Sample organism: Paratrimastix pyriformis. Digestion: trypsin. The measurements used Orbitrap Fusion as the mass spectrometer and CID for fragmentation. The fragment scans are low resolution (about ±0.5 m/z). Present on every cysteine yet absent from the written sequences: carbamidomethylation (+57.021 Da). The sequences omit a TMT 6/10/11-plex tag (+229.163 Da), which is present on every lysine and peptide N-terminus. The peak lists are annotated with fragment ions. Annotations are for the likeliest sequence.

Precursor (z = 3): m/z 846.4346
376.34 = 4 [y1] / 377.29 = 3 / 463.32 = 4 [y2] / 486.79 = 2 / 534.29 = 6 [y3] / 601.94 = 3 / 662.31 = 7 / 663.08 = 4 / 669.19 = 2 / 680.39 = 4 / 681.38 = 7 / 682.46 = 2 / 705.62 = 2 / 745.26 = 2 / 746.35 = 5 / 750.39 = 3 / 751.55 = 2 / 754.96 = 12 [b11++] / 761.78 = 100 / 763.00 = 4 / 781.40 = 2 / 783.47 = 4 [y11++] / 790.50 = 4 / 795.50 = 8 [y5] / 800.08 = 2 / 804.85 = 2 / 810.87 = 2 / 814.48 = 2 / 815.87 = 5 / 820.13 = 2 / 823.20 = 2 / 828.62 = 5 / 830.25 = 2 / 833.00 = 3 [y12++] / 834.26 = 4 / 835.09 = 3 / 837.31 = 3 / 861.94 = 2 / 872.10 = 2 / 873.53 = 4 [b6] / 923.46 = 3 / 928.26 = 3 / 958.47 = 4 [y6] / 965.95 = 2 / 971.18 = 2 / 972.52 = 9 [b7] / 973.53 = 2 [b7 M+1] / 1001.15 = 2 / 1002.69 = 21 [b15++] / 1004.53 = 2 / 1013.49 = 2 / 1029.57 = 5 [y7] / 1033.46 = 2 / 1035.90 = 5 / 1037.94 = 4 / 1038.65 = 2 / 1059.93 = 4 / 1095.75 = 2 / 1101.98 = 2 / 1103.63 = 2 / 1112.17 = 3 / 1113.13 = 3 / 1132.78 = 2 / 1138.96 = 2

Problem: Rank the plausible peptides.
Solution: FPNATLVCTQM(+15.99)AYNFASK (very strong)

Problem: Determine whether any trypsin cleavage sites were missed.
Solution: Zero.

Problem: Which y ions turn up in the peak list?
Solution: y1, y2, y3, y5, y6, y7, y11 and y12.

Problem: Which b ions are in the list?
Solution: b6, b7, b11 and b15.